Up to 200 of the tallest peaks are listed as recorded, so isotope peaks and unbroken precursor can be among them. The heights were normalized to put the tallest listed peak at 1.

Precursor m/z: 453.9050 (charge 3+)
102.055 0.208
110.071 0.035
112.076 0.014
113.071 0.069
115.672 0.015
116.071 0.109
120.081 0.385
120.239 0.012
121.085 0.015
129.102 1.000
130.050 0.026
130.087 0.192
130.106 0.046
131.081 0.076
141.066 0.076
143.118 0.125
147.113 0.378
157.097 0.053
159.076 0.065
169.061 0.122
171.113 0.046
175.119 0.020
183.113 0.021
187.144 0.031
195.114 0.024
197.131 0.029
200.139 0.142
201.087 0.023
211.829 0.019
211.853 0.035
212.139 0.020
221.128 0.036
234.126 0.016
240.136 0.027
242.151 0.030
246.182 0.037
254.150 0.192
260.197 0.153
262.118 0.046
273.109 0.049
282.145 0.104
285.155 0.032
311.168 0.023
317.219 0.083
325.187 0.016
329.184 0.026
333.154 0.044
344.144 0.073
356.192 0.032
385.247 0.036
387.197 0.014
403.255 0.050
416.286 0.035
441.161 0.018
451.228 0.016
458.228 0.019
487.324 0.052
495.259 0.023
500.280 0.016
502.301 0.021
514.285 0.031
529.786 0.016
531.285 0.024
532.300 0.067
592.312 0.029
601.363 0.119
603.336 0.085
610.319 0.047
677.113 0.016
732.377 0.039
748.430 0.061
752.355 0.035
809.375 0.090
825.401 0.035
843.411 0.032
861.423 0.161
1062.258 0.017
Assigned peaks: 147.11 is y1 +K, 260.20 is y2 +L, 403.26 is y3 +E(+14.02), 532.30 is y4 +E, 603.34 is y5 +A, 732.38 is y6 +E, 861.42 is y7 +E, 495.26 is y8(2+) +K, 129.10 is y1-H2O, 130.09 is y1-NH3, 385.25 is y3-H2O, 514.29 is y4-H2O, 843.41 is y7-H2O, 169.06 is b2-H2O, 282.15 is b3-H2O, 610.32 is b6-H2O, 102.06 is a1, 159.08 is a2, 242.15 is internal-GIA, 329.18 is internal-AKE, 344.14 is internal-AEE(+14.02), 458.23 is internal-AKEE, 130.11 is y1-H2O 13C
Best hit: EGIAKEEAEE(+14.02)LK [0.90]
Modifications: methylation on E10
Elemental formula: C58H98N14O23
Theoretical neutral mass: 1358.6929 Da
Error: +0.2 ppm
Bond coverage: 8 of 11
Species: Bacillus subtilis
Observed mass: 1358.693 Da

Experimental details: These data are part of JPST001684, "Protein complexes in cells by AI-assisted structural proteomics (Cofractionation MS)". Taxonomy: Bacillus subtilis subsp. subtilis str. 168. Protease for the digest: trypsin. The instrument used was Q Exactive.